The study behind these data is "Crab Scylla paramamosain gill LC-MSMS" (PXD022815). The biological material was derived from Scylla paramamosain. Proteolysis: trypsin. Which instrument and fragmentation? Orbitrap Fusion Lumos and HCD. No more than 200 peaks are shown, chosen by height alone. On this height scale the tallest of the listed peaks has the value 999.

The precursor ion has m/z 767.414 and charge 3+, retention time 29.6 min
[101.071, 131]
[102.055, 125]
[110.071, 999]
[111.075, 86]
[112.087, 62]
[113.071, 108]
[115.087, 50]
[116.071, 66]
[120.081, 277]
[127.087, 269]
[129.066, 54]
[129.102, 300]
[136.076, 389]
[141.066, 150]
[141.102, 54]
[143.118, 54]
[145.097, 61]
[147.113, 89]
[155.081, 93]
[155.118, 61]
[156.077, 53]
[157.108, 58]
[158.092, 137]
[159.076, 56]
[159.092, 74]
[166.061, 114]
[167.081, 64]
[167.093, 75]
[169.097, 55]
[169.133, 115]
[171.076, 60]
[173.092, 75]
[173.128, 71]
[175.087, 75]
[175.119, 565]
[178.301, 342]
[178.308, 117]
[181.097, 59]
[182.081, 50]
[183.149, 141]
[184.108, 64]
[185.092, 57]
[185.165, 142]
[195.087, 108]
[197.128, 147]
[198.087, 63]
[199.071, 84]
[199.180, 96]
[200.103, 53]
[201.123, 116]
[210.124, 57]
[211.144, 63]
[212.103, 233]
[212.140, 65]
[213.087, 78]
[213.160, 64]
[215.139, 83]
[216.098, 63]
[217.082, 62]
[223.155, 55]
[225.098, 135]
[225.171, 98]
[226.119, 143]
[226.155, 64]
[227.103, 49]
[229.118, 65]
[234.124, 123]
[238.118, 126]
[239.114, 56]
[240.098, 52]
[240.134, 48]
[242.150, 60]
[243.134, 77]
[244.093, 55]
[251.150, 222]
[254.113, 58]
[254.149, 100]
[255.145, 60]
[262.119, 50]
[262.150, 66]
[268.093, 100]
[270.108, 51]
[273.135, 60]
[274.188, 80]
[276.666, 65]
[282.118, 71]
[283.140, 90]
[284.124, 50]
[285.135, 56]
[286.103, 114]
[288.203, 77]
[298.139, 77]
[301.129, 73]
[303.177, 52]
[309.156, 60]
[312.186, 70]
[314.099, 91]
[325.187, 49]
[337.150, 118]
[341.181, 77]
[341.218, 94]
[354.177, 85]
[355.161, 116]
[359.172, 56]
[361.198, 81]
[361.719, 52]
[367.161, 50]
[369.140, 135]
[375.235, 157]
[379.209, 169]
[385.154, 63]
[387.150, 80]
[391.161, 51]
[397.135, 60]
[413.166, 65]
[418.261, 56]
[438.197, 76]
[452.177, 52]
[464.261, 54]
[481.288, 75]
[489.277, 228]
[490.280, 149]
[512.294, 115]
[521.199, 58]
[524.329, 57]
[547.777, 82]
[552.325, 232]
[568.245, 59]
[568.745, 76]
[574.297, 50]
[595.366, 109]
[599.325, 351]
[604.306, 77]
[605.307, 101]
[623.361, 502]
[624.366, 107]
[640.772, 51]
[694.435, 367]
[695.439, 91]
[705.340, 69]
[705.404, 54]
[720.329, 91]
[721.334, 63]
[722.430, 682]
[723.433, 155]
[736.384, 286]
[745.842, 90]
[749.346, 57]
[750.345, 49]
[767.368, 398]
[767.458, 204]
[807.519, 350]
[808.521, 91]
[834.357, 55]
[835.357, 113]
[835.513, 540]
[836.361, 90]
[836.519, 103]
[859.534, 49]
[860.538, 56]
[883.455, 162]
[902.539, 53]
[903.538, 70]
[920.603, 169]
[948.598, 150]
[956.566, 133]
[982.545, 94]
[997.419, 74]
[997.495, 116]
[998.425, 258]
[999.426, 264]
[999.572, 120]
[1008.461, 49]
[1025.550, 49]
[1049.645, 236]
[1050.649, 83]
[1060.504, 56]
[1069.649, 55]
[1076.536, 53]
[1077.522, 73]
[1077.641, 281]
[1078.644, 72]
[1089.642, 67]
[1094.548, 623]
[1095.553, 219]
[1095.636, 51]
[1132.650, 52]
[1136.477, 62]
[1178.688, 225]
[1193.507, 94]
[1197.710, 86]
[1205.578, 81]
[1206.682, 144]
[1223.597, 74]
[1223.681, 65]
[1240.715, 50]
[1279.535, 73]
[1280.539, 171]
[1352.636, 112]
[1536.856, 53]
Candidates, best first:
1) RIPNAAVLLEQ(+0.98)PNFHSHTVR 99%
Theoretical neutral mass: 2299.2185 Da; Cleavages seen: 16 of 19; Neutral mass: 2299.220 Da; Residues the ladder does not order: R1-N4
What each peak is:
m/z 110.071: imm. H
m/z 722.430: b7+
m/z 1094.548: y9+
m/z 175.119: y1+
m/z 835.513: b8+
m/z 623.361: b6+
m/z 694.435: a7+
m/z 599.325: y5+
m/z 807.519: a8+
m/z 736.384: y6+
m/z 1077.641: b10+
m/z 120.081: imm. F
m/z 127.087: b2-NH3++
m/z 1049.645: a10+
m/z 212.103: int. PN
m/z 552.325: b5+
m/z 1178.688: a11+
m/z 1095.553: y9+ isotope
m/z 920.603: a9+
m/z 883.455: y7+
m/z 375.235: y3+
m/z 723.433: b7+ isotope
m/z 948.598: b9+
m/z 1206.682: b11+
m/z 185.165: int. VL-CO
m/z 183.149: int. IP-CO
m/z 158.092: y1-NH3+
m/z 225.098: int. HS
m/z 102.055: imm. E
m/z 234.124: int. NF-CO
m/z 997.495: y8+
m/z 201.123: int. TV
m/z 512.294: y4+
m/z 1352.636: y11+
m/z 595.366: a6+
m/z 624.366: b6+ isotope
m/z 836.519: b8+ isotope
m/z 695.439: a7+ isotope
m/z 808.521: a8+ isotope
m/z 283.140: int. PNA
m/z 111.075: imm. H isotope
m/z 354.177: int. PNAA
m/z 1050.649: a10+ isotope
m/z 215.139: int. LE-CO
m/z 547.777: y9++
m/z 1205.578: y10-H2O+
m/z 274.188: y2+
m/z 243.134: int. LE
m/z 481.288: b4+
m/z 1223.597: y10+
m/z 1077.522: y9-NH3+
m/z 1078.644: b10+ isotope
m/z 173.128: int. TV-CO
m/z 312.186: b6++
m/z 276.666: b5++
m/z 213.160: int. VL
m/z 184.108: int. PN-CO
m/z 211.144: int. IP
m/z 112.087: imm. R-NH3
m/z 242.150: int. AAV
m/z 157.108: y1-H2O+
m/z 524.329: a5+
m/z 285.135: int. FH
m/z 418.261: b8++
m/z 239.114: int. HT
m/z 359.172: int. PNF
m/z 464.261: b4-NH3+
m/z 705.404: b7-NH3+
m/z 1076.536: y9-H2O+
m/z 361.719: b7++
m/z 303.177: b6-H2O++
m/z 262.119: int. NF
m/z 227.103: int. Q(+0.98)P
m/z 325.187: int. IPN